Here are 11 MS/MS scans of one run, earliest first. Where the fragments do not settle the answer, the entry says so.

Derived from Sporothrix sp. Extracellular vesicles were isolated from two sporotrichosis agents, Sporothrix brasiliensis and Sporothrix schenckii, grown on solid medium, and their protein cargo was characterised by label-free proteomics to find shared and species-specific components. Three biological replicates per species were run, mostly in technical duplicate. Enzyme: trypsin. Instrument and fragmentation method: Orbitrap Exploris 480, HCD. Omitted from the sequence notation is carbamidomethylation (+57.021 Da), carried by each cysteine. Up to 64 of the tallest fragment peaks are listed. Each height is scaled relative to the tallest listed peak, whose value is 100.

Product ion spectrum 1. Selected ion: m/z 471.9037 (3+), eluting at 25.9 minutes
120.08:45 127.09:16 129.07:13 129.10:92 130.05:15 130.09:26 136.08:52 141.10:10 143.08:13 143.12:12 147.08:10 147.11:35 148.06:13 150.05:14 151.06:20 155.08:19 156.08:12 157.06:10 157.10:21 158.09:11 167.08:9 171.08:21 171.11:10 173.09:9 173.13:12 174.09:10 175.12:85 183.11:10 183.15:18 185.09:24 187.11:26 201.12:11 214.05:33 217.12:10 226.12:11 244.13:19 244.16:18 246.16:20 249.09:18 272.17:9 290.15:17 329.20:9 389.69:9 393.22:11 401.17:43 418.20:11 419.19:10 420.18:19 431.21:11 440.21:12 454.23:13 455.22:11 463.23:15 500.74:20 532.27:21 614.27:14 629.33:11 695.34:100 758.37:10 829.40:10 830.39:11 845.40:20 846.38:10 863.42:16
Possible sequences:
1) NSIVHNQNNAFR (moderate)
2) SPPSISSANSNGAPK (very low)
Precursor neutral mass: 1412.689 Da
Identified fragments (top candidate):
- 175.12: y1
- 120.08: F immonium
- 500.74: y8²⁺
- 863.42: y7
- 158.09: y1-NH3
- 393.22: y3
- 174.09: a2
- 846.38: y7-NH3

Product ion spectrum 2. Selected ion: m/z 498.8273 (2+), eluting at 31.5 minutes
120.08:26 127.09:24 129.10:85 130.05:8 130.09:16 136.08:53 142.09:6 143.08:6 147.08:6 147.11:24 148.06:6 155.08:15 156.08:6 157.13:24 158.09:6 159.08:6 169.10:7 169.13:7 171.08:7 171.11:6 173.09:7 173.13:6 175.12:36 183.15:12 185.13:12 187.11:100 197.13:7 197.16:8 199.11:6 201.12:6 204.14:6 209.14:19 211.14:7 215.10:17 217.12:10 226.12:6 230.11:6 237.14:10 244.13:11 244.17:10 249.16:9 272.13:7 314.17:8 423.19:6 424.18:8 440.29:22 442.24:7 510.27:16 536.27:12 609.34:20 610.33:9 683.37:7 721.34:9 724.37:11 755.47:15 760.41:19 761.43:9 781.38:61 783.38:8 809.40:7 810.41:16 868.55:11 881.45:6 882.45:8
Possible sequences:
1) KLLTTPPVK (high)
Precursor neutral mass: 995.640 Da
Residues the ladder does not order: L3-T5, P6-V8
Identified fragments:
- 129.10: y1-H2O
- 147.11: y1
- 440.29: y4
- 130.09: y1-NH3
- 755.47: y7
- 868.55: y8

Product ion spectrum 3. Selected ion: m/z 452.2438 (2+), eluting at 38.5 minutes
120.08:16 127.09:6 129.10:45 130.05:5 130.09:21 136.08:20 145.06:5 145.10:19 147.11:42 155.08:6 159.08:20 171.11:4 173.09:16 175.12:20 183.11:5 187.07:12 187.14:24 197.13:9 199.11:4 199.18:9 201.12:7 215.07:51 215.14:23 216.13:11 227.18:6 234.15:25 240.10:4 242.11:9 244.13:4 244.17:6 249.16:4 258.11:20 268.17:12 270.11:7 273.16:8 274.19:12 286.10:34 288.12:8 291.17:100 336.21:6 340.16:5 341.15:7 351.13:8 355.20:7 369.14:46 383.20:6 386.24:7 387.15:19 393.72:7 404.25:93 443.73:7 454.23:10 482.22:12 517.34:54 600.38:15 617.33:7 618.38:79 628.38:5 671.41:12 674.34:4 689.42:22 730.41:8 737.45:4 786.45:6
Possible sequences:
1) [Acetyl]-GDATIIGSK (very high)
Precursor neutral mass: 902.473 Da
Residues the ladder does not order: G1-D2
Identified fragments:
- 291.17: y3
- 404.25: y4
- 618.38: y6
- 517.34: y5
- 215.07: b2
- 369.14: b4-H2O
- 129.10: y1-H2O
- 147.11: y1
- 286.10: b3
- 234.15: y2
- 187.14: internal TI-CO
- 215.14: internal TI
- 689.42: y7
- 130.09: y1-NH3
- 258.11: a3
- 145.10: internal AT-CO
- 387.15: b4
- 173.09: internal AT
- 600.38: y6-H2O
- 671.41: y7-H2O
- 187.07: a2
- 482.22: b5-H2O
- 216.13: y2-H2O
- 199.18: internal II-CO
- 197.13: internal TI-H2O
- 288.12: internal DAT
- 273.16: y3-H2O
- 393.72: y8-H2O²⁺
- 270.11: internal DAT-H2O
- 386.24: y4-H2O
- 443.73: prec-NH3²⁺
- 155.08: internal AT-H2O
- 336.21: y7-H2O²⁺
- 227.18: internal II
- 145.06: internal GS
- 171.11: internal IG

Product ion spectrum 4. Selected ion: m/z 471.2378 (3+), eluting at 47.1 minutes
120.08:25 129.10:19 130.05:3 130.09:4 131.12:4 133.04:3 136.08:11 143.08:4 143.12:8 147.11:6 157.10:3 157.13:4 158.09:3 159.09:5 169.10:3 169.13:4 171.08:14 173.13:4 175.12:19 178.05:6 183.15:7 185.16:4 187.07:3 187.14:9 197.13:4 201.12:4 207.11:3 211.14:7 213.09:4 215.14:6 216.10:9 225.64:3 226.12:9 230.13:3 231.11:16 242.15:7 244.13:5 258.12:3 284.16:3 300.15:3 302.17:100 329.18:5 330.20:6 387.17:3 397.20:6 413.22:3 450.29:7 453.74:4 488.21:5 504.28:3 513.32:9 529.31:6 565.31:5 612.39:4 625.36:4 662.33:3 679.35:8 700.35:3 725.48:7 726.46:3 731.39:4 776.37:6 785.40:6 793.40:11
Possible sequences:
1) QFETLNNDFKR (very high)
Precursor neutral mass: 1410.692 Da
Residues the ladder does not order: Q1-T4, F9-K10
Identified fragments:
- 120.08: F immonium
- 175.12: y1
- 793.40: y6
- 679.35: y5
- 450.29: y3
- 397.20: y6²⁺
- 776.37: y6-NH3
- 565.31: y4
- 488.21: b4-H2O
- 329.18: internal TLN
- 453.74: y7²⁺
- 387.17: b3-H2O
- 225.64: y3²⁺
- 158.09: y1-NH3
- 662.33: y5-NH3
- 258.12: b2-H2O

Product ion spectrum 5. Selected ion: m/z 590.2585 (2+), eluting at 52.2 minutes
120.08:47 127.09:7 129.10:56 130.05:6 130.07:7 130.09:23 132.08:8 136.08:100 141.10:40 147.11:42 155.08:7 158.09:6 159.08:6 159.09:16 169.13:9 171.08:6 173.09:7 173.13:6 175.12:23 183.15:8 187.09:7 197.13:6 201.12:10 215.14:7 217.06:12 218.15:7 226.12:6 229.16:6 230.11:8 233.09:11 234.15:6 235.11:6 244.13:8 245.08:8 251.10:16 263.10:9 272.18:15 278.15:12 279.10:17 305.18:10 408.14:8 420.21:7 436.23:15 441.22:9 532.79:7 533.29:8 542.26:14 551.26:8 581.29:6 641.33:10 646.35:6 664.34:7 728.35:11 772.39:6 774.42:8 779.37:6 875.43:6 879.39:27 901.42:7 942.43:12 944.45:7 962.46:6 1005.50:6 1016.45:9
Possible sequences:
1) YDEMVTYMK (very high)
Precursor neutral mass: 1178.502 Da
Residues the ladder does not order: none
Identified fragments:
- 136.08: Y immonium
- 129.10: y1-H2O
- 147.11: y1
- 130.09: y1-NH3
- 279.10: b2
- 251.10: a2
- 542.26: y4
- 278.15: y2
- 641.33: y5
- 1016.45: y8
- 441.22: y3
- 408.14: b3
- 901.42: y7

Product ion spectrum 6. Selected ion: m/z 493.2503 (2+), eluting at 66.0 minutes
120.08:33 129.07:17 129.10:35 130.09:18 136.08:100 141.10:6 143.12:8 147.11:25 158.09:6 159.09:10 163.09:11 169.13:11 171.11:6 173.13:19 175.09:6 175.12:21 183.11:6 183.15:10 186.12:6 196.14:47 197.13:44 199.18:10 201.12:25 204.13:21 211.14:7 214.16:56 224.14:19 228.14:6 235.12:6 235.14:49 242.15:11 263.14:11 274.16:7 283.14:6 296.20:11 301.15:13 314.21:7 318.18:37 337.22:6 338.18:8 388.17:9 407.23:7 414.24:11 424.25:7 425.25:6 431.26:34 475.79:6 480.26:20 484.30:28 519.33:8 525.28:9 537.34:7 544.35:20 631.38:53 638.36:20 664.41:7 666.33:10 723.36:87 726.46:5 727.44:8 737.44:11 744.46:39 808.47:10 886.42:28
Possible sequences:
1) VYGWGTFR (very high)
Precursor neutral mass: 984.486 Da
Residues the ladder does not order: G5-F7
Identified fragments:
- 136.08: Y immonium
- 723.36: y6
- 235.14: a2
- 120.08: F immonium
- 886.42: y7
- 175.12: y1
- 480.26: y4
- 263.14: b2
- 159.09: W immonium
- 666.33: y5
- 158.09: y1-NH3
Looks chimeric with: QILSILNGK, charge 2, m/z 493.31; its peaks: y1 147.11, y2 204.13, b2 242.15, y3 318.18, y4 431.26, y5 544.35, y6 631.38, y7 744.46

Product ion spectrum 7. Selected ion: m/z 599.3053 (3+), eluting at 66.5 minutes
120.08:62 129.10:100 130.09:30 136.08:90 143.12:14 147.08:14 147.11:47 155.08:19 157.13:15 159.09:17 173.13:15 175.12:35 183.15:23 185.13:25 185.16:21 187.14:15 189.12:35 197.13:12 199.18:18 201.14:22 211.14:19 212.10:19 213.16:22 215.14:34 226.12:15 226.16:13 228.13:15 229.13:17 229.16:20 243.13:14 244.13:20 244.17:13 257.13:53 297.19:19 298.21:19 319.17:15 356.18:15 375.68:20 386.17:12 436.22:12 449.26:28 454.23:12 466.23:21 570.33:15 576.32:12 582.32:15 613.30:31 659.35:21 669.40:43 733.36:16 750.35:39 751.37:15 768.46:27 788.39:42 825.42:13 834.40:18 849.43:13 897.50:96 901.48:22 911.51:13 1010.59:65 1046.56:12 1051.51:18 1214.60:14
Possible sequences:
1) KPGGIEYTTVHFFGDK (very high)
Protein: Phosphomannomutase (PMM1, A0ABP0BSR1)
Position in protein: 216-231
Precursor neutral mass: 1794.894 Da
Residues the ladder does not order: G3-E6, G14-D15
Identified fragments:
- 129.10: y1-H2O
- 136.08: Y immonium
- 120.08: F immonium
- 147.11: y1
- 750.35: y6
- 613.30: y5
- 130.09: y1-NH3
- 466.23: y4
- 244.13: y2-H2O
- 375.68: y6²⁺
- 212.10: internal PGG
- 834.40: y15²⁺
- 1051.51: y9
- 319.17: y3
- 582.32: b6
- 228.13: internal GGI
- 1214.60: y10
- 226.16: b2
- 849.43: y7
- 1046.56: b10
- 454.23: internal PGGIE

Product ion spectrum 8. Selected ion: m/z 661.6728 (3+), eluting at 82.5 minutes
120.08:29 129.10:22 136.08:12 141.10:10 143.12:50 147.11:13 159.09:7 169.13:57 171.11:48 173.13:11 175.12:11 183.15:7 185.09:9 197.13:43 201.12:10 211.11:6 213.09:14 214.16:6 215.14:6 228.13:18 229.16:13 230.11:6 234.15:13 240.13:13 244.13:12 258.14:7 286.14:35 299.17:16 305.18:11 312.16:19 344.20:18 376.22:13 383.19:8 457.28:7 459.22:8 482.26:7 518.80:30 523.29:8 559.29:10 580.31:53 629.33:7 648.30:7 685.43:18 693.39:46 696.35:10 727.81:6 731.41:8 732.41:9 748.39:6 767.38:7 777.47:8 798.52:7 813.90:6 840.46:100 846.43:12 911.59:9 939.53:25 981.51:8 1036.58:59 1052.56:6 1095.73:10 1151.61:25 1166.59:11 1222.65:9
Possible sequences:
1) LSGVMDTINATLAHGPETR (high)
Protein: 3-phytase (SEUCBS140593_005890, A0ABP0C098)
Position in protein: 267-285
Precursor neutral mass: 1981.997 Da
Residues the ladder does not order: L1-S2, D6-I8, T11-L12, G15-T18
Identified fragments:
- 240.13: b3-H2O
- 175.12: y1
- 1166.59: y11
- 173.13: a2
- 559.29: y5
- 201.12: b2
- 696.35: y6
- 981.51: y9
- 482.26: y9-H2O²⁺
- 767.38: y7
- 258.14: b3
- 748.39: y14²⁺
- 813.90: y15²⁺
- 1052.56: y10
Looks chimeric with: VADPVFLGFAASK, charge 2, m/z 661.36; its peaks: y1 147.11, b2 171.11, y2 234.15, b3 286.14, y3 305.18, y4 376.22, b4 383.19, y5 523.29, y6 580.31, y7 693.39, y8 840.46, y9 939.53, y10 1036.58, y11 1151.61, y12 1222.65

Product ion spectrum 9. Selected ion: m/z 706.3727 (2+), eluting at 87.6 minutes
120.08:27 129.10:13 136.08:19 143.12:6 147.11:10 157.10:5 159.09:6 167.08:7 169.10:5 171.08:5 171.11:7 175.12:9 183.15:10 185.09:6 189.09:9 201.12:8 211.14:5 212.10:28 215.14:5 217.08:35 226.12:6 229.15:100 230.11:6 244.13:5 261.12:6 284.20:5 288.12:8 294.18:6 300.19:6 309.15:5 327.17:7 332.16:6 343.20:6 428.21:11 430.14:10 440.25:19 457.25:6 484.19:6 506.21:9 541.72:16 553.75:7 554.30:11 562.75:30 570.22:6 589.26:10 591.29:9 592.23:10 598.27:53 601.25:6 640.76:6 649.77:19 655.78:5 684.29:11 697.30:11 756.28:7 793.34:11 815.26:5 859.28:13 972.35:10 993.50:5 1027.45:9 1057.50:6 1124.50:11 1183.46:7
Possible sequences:
1) LGLANELM[Oxidation]PYFK (very high)
Precursor neutral mass: 1410.731 Da
Residues the ladder does not order: L1-G2, N5-M8, P9-Y10
Identified fragments:
- 120.08: F immonium
- 136.08: Y immonium
- 129.10: y1-H2O
- 554.30: y4
- 147.11: y1
- 171.11: b2
- 294.18: y2
- 1057.50: y8
- 143.12: a2
- 284.20: b3
- 993.50: y8-CH4SO

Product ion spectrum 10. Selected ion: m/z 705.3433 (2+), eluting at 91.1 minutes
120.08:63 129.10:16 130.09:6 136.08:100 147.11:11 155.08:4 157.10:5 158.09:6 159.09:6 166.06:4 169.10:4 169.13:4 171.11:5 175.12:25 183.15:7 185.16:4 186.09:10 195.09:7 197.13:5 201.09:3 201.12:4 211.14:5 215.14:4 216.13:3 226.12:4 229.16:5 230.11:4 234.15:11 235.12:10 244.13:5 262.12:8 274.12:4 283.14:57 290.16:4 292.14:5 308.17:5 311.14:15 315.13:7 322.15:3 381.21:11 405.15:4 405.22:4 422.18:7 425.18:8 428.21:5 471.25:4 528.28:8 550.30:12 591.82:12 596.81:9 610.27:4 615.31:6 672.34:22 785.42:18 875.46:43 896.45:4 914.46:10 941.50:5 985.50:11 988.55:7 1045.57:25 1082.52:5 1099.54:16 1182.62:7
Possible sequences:
1) YFNAEIGSFFSK (very high)
Precursor neutral mass: 1408.672 Da
Residues the ladder does not order: Y1-F2
Identified fragments:
- 136.08: Y immonium
- 120.08: F immonium
- 283.14: a2
- 672.34: y6
- 785.42: y7
- 129.10: y1-H2O
- 1099.54: y10
- 311.14: b2
- 381.21: y3
- 147.11: y1
- 985.50: y9
- 234.15: y2
- 186.09: internal NA
- 914.46: y8
- 425.18: b3
- 528.28: y4
- 262.12: internal FN
- 315.13: internal NAE
- 158.09: internal NA-CO
- 615.31: y5
- 130.09: y1-NH3
- 428.21: internal NAEI
- 171.11: internal IG
- 1082.52: y10-NH3
- 896.45: y8-H2O
- 201.09: internal AE
- 216.13: y2-H2O

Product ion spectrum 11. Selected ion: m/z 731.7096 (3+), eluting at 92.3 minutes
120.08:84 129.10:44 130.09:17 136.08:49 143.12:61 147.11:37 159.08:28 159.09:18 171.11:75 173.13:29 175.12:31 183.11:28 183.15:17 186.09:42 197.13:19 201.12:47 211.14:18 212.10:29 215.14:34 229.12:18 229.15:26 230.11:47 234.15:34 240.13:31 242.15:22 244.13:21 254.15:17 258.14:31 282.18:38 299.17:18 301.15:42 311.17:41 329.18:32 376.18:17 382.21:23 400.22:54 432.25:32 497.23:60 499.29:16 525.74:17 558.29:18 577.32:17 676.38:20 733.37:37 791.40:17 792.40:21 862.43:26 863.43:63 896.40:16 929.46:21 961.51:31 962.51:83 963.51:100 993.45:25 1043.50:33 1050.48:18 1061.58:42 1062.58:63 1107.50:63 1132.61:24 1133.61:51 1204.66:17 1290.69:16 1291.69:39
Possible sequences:
1) VTVVEFLGQIGGPGM[Oxidation]DTEISK (high)
Protein: Dihydrolipoyl dehydrogenase (LPD1, A0ABP0E198)
Position in protein: 234-254
Precursor neutral mass: 2192.107 Da
Residues the ladder does not order: V1-T2, V3-I10, G14-D16, T17-I19
Identified fragments:
- 120.08: F immonium
- 1107.50: y11
- 497.23: y9²⁺
- 201.12: b2
- 129.10: y1-H2O
- 282.18: b3-H2O
- 147.11: y1
- 234.15: y2
- 1043.50: y11-CH4SO
- 173.13: a2
- 212.10: internal GGP
- 183.11: b2-H2O
- 993.45: y9
- 929.46: y9-CH4SO
- 1050.48: y10
- 299.17: internal LGQ
- 525.74: y10²⁺
- 577.32: y5
- 130.09: y1-NH3
- 896.40: y8